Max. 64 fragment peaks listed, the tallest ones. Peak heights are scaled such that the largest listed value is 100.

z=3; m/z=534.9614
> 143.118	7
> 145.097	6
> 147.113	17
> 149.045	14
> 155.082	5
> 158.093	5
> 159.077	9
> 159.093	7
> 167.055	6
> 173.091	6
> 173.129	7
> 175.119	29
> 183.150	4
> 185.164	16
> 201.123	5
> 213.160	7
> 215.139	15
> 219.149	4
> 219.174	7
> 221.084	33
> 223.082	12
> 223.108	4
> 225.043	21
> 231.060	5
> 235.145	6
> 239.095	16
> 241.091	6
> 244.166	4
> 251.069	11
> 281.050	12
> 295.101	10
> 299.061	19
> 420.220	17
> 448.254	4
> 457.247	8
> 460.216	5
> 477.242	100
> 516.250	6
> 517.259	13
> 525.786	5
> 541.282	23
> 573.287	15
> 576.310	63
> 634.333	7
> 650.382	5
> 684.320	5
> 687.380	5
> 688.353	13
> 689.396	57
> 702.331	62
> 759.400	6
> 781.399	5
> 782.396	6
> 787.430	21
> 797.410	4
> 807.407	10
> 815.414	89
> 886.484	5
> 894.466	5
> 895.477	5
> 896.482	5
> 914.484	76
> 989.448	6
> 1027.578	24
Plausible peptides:
1. K(+14.02)SDIDEIVLVGGSTR [85%]
2. none of these [15%]
Modified residues: methylation on K1
Formula: C68H119N19O25
Error: -0.0 ppm
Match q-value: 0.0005
Taxon: Homo sapiens
Order taken from the database: K1-D3, I4-D5, G12-T14
Peak assignments:
> 143.118	7 [unknown]
> 145.097	6 [unknown]
> 147.113	17 [unknown]
> 149.045	14 [unknown]
> 155.082	5 [unknown]
> 158.093	5 [y1-NH3]
> 159.077	9 [unknown]
> 159.093	7 [unknown]
> 167.055	6 [unknown]
> 173.091	6 [b3++]
> 173.129	7 [unknown]
> 175.119	29 [y1]
> 183.150	4 [unknown]
> 185.164	16 [internal IV-CO]
> 201.123	5 [unknown]
> 213.160	7 [internal IV]
> 215.139	15 [unknown]
> 219.149	4 [unknown]
> 219.174	7 [unknown]
> 221.084	33 [unknown]
> 223.082	12 [unknown]
> 223.108	4 [unknown]
> 225.043	21 [unknown]
> 231.060	5 [unknown]
> 235.145	6 [unknown]
> 239.095	16 [unknown]
> 241.091	6 [unknown]
> 244.166	4 [unknown]
> 251.069	11 [unknown]
> 281.050	12 [unknown]
> 295.101	10 [unknown]
> 299.061	19 [unknown]
> 420.220	17 [y4]
> 448.254	4 [unknown]
> 457.247	8 [unknown]
> 460.216	5 [y5-NH3]
> 477.242	100 [y5]
> 516.250	6 [unknown]
> 517.259	13 [unknown]
> 525.786	5 [unknown]
> 541.282	23 [unknown]
> 573.287	15 [b5]
> 576.310	63 [y6]
> 634.333	7 [unknown]
> 650.382	5 [unknown]
> 684.320	5 [b6-H2O]
> 687.380	5 [unknown]
> 688.353	13 [unknown]
> 689.396	57 [y7]
> 702.331	62 [b6]
> 759.400	6 [unknown]
> 781.399	5 [unknown]
> 782.396	6 [unknown]
> 787.430	21 [unknown]
> 797.410	4 [b7-H2O]
> 807.407	10 [unknown]
> 815.414	89 [b7]
> 886.484	5 [a8]
> 894.466	5 [unknown]
> 895.477	5 [unknown]
> 896.482	5 [unknown]
> 914.484	76 [b8]
> 989.448	6 [unknown]
> 1027.578	24 [unknown]

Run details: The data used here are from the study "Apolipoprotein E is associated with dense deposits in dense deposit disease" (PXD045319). organism=Homo sapiens. Experimental condition: material: laser-microdissected glomeruli (FFPE kidney biopsy); clinical group: C3 glomerulonephritis. The protease used was trypsin.